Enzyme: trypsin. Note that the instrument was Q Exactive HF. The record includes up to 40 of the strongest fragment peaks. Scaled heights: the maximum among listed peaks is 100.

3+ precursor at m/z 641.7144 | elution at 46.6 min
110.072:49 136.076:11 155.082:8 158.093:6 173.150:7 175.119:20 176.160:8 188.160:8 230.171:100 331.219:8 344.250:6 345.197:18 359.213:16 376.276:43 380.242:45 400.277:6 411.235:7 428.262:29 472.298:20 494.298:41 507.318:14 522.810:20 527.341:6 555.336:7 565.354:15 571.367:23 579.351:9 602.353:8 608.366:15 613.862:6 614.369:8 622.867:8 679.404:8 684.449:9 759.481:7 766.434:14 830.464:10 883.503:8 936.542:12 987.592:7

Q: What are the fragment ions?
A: 376.276 = y1 +K[TMT6plex], 507.318 = y2 +M, 608.366 = y3 +T, 679.404 = y4 +A, 766.434 = y5 +S, 936.542 = y7 +GL, 759.481 = b3 +[TMT6plex]-GK[TMT6plex]D, 380.242 = b3 2+, 987.592 = b5 +ID, 494.298 = b5 2+, 522.810 = b6 2+ +G, 579.351 = b7 2+ +L, 622.867 = b8 2+ +S, 613.862 = b8-H2O 2+, 230.171 = cleaved tag, 614.369 = b8-H2O 2+ 13C

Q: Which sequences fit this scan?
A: [TMT6plex]-GK[TMT6plex]DIDGLSATMK[TMT6plex]
Assignment confidence: almost certain
Also possible: nothing close

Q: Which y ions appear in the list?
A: y1, y2, y3, y4, y5 and y7.

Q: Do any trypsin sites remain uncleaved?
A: 1, after K2.

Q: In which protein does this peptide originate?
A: Mitochondrial potassium channel (Ccdc51, Q3URS9), residues 288 to 299.

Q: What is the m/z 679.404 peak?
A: The ion observed at m/z 679.404 is y4. It represents the last 4 residues (ATMK), charge 1+.